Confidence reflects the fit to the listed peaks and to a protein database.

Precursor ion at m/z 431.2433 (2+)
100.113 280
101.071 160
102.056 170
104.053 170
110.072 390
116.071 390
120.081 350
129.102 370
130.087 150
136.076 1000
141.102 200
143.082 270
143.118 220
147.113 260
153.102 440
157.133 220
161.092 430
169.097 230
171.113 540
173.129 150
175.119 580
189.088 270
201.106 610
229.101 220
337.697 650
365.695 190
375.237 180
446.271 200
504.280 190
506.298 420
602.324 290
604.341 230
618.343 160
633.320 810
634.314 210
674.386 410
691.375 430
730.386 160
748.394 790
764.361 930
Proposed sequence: LGSGTASLR (confidence 99%)
Modified residues: none | Precursor mass error: +0.5 ppm | Cleavages seen: 6 of 8 | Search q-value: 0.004 | Source protein: Disks large homolog 4 (Dlg4, Q62108) | Position in protein: 416-424 | Species: Mus musculus | Neutral mass: 860.472 Da | Specificity: one end was not made by the enzyme
Labelled peaks:
748.394 y8
175.119 y1
171.113 b2
153.102 b2-H2O
691.375 y7
604.341 y6
143.118 a2
446.271 y4
365.695 y8-H2O++
375.237 y3
730.386 y8-H2O

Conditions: The sample originates from Mus musculus. Sample conditions: material: brain. The protein sample was treated with trypsin for digestion. Note that the instrument was Q Exactive.